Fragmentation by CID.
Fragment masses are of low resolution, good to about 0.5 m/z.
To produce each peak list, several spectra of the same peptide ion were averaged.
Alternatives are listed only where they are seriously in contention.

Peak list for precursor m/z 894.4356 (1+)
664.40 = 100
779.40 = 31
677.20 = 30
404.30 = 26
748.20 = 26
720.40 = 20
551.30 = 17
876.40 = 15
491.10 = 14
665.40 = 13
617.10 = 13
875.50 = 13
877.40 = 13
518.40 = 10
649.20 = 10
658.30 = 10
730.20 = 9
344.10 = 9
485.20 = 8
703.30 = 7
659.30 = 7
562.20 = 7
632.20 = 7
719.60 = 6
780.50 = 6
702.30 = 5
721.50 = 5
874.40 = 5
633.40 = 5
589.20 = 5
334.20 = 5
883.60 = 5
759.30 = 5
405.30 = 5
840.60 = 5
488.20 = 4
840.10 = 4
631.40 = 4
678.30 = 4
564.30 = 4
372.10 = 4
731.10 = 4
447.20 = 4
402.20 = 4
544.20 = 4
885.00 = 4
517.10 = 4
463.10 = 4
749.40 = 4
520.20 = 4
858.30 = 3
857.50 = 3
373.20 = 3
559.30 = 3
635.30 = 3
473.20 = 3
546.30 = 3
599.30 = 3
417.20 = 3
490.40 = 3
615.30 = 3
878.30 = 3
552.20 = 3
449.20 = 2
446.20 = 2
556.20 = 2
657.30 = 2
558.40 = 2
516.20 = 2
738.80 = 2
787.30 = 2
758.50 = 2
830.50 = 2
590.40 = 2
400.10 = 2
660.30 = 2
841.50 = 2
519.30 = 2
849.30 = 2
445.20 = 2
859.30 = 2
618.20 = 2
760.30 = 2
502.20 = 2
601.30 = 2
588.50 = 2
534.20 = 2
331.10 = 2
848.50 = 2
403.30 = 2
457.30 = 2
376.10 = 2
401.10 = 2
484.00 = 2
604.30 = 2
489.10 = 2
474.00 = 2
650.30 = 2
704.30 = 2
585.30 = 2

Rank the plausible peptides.
DDIFWAK, probability 99%

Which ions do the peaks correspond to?
y(3): 404.30
y(4): 551.30
y(5): 664.40
y(6): 779.40
b(3): 344.10
b(4): 491.10
b(5): 677.20
b(6): 748.20
b(6)-H2O: 730.20
a(5): 649.20
a(6): 720.40
precursor-H2O: 876.40
y(3) M+1: 405.30
y(4) M+1: 552.20
y(5) M+1: 665.40
b(5) M+1: 678.30
b(6)-H2O M+1: 731.10
y(6) M+1: 780.50